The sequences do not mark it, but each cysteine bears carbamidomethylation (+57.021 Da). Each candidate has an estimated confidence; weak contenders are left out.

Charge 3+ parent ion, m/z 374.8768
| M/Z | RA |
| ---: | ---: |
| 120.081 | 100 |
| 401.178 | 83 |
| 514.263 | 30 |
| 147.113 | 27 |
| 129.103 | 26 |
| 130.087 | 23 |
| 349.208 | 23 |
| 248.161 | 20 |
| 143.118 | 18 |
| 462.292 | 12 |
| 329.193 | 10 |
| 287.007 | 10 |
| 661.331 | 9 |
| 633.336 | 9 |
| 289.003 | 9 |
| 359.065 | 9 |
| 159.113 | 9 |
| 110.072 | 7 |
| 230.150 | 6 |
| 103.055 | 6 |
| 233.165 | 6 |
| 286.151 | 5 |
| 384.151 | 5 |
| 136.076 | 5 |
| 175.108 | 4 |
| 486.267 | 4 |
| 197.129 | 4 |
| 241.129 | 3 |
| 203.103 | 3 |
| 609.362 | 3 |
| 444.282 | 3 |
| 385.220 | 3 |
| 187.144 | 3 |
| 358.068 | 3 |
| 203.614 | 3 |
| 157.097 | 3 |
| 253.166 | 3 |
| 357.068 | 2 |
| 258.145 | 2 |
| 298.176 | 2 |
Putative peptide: REDLFITTK (likely); alternatively REDIFLTTK (long shot)
Measured neutral mass: 1121.609 Da
Annotated peaks (top candidate):
y1: 147.113
y2: 248.161
y3: 349.208
y3 2+: 175.108
y4: 462.292
y5: 609.362
b2: 286.151
b3: 401.178
b4: 514.263
b5: 661.331
y1-H2O: 129.103
y1-NH3: 130.087
y2-H2O: 230.150
y4-H2O: 444.282
b3-NH3: 384.151
a4: 486.267
a5: 633.336
internal TT: 203.103
imm. F: 120.081

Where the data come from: The sample is from Mus musculus. Experimental condition: fraction: SAX fraction pH 11. The sample was digested using trypsin. Fragmentation method: HCD.